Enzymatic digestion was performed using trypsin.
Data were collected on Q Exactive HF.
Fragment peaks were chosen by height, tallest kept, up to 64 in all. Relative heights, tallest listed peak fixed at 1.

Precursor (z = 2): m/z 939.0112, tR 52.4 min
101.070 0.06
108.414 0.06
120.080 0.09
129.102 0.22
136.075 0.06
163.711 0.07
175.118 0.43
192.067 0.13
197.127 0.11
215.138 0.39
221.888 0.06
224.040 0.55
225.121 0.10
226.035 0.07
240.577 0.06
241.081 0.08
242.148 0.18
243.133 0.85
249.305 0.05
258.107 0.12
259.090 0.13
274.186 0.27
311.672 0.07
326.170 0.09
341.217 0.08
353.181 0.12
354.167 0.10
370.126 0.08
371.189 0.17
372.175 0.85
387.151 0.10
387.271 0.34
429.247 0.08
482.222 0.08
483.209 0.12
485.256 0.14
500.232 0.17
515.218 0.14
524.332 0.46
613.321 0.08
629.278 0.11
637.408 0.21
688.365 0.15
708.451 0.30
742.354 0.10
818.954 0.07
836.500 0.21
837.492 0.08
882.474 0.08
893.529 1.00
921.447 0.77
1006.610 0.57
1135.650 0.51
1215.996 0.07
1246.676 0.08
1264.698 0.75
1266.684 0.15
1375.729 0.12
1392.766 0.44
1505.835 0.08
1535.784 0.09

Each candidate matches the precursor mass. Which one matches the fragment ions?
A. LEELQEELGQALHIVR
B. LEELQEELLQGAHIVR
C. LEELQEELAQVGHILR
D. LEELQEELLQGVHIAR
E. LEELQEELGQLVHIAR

LEELQEELGQALHIVR, labeled A.

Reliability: very strong, 99%
Ion assignments: 175.118 (y1); 274.186 (y2); 387.271 (y3); 524.332 (y4); 637.408 (y5); 708.451 (y6); 836.500 (y7); 893.529 (y8); 1006.610 (y9); 1135.650 (y10); 1264.698 (y11); 1392.766 (y12); 1505.835 (y13); 882.474 (y15++); 243.133 (b2); 372.175 (b3); 485.256 (b4); 613.321 (b5); 742.354 (b6); 1246.676 (y11-H2O); 1375.729 (y12-NH3); 688.365 (y12-NH3++); 225.121 (b2-H2O); 354.167 (b3-H2O); 215.138 (a2); 241.081 (int. EE-H2O); 242.148 (int. LQ); 258.107 (int. QE); 259.090 (int. EE); 353.181 (int. ELQ-H2O); 371.189 (int. ELQ); 387.151 (int. QEE); 500.232 (int. EELQ); 101.070 (immonium Q)